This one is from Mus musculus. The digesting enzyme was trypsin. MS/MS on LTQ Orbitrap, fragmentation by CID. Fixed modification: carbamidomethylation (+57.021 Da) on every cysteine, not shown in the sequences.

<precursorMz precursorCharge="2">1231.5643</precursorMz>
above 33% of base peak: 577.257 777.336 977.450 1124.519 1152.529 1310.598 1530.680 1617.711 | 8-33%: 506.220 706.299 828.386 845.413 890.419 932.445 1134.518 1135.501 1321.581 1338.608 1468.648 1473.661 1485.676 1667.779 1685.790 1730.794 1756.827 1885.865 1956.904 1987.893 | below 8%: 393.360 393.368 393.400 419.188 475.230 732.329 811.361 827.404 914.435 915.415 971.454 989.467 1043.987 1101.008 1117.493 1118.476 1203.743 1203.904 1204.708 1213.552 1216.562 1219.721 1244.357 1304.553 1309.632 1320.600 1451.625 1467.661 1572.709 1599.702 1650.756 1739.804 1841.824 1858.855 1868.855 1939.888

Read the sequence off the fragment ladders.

Given a precursor m/z of 1231.5643 and a charge of 2+, the neutral mass equals 2461.114 Da.

Reading the y ions from the C-terminus, with water plus a proton (19.018) as the start:
y? 419.188: +400.170 = a gap (residues unknown)
y? 506.220: +87.032 = S
y? 577.257: +71.037 = A
y? 706.299: +129.042 = E
y? 777.336: +71.037 = A
y? 890.419: +113.083 = L/I
y? 977.450: +87.031 = S
y? 1124.519: +147.069 = F
y? 1310.598: +186.079 = W
y? 1473.661: +163.063 = Y
y? 1530.680: +57.019 = G
y? 1617.711: +87.031 = S
y? 1730.794: +113.083 = L/I
y? 1858.855: +128.061 = Q
y? 1987.893: +129.038 = E
Step from the final y ion to the whole peptide (MH+): 474.23 = a gap (residues unknown)

The b ladder begins at 1.007 (a proton) and is read from the N-terminus:
b? 475.230: +474.223 = a gap (residues unknown)
b? 732.329: +257.099 = possibly A + W, or C(+57.02) + P, or E + Q (order not shown)
b? 845.413: +113.084 = L/I
b? 932.445: +87.032 = S
b? 989.467: +57.022 = G
b? 1152.529: +163.062 = Y
b? 1338.608: +186.079 = W
b? 1485.676: +147.068 = F
b? 1572.709: +87.033 = S
b? 1685.790: +113.081 = L/I
b? 1756.827: +71.037 = A
b? 1885.865: +129.038 = E
b? 1956.904: +71.039 = A

Sequence with mass gaps: [gap 474.223]EQLSGYWFSLAEAS[gap 400.170]. Read L as L or I.

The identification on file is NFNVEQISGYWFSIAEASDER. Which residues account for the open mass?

474.223: NFNV, 474.223 by calculation
400.170: DER, 400.171 by calculation
Total: 2461.119 Da calculated, 2461.114 Da from the precursor.

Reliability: 99%
Labelled peaks: 1310.598: y11+; 777.336: y7+; 1617.711: y14+; 977.450: y9+; 1124.519: y10+; 1530.680: y13+; 1152.529: b10+; 577.257: y5+; 1485.676: b12+; 1685.790: b14+; 706.299: y6+; 1338.608: b11+; 1473.661: y12+; 890.419: y8+; 1730.794: y15+; 845.413: b7+; 506.220: y4+; 1135.501: b10-NH3+; 828.386: b7-NH3+; 1667.779: b14-H2O+; 1885.865: b16+; 1468.648: b12-NH3+; 1321.581: b11-NH3+; 1756.827: b15+; 1956.904: b17+; 932.445: b8+; 1987.893: y17+; 1134.518: b10-H2O+; 827.404: b7-H2O+; 1858.855: y16+; 915.415: b8-NH3+; 1572.709: b13+; 1320.600: b11-H2O+; 419.188: y3+; 1939.888: b17-NH3+; 475.230: b4+; 1739.804: b15-NH3+; 914.435: b8-H2O+; 1868.855: b16-NH3+; 971.454: b9-H2O+; 1467.661: b12-H2O+; 1101.008: y19++; 732.329: b6+; 1599.702: y14-H2O+; 1043.987: y18++; 1841.824: y16-NH3+; 989.467: b9+